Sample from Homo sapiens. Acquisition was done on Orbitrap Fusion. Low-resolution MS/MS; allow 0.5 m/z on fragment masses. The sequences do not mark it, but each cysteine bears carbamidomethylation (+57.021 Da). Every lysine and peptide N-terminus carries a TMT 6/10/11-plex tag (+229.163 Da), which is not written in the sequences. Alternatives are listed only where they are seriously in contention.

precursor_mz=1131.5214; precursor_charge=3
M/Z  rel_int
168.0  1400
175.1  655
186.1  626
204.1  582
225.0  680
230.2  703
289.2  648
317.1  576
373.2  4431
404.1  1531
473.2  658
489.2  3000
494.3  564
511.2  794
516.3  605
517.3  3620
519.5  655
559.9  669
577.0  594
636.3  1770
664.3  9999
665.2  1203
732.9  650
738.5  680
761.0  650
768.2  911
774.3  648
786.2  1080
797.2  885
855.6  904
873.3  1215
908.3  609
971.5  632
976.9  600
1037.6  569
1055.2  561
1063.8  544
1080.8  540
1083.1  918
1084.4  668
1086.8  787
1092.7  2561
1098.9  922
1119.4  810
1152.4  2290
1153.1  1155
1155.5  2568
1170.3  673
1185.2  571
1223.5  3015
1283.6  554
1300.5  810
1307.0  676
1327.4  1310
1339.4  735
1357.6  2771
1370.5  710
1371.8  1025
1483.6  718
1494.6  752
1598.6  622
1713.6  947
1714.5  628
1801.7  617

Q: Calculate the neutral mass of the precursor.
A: Evaluating 3 × (m/z − 1.00728) gives 3391.542 Da.

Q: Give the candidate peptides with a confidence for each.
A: {"SSLFPFEDAFLDDSHGDQALSSGLSS[+79.9663]PTR": 0.85, "SSLFPFEDAFLDDSHGDQALSSGLS[+79.9663]SPTR": 0.10}
Localization is not certain.

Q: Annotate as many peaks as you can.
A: [(175.1, "y1"), (289.2, "a1"), (317.1, "b1"), (373.2, "y3"), (404.1, "b2"), (489.2, "a3"), (517.3, "b3"), (636.3, "a4"), (664.3, "b4"), (665.2, "b4 M+1"), (786.2, "y22^3+ or y8-H3PO4"), (797.2, "y7"), (873.3, "y9-H3PO4"), (1037.6, "b7"), (1084.4, "y10"), (1098.9, "p-H3PO4^3+"), (1119.4, "b18^2+"), (1152.4, "b8"), (1155.5, "y11"), (1223.5, "b9"), (1283.6, "y12"), (1300.5, "y13-H3PO4"), (1327.4, "b23^2+"), (1357.6, "y14-H3PO4"), (1370.5, "b10"), (1483.6, "b11"), (1494.6, "y15-H3PO4"), (1598.6, "b12"), (1713.6, "b13"), (1714.5, "b13 M+1")]

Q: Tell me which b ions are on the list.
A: b1, b2, b3, b4, b7, b8, b9, b10, b11, b12, b13, b18 and b23.

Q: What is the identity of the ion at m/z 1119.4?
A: m/z 1119.4 is identified as b18^2+, representing the first 18 residues (SSLFPFEDAFLDDSHGDQ), charge 2+.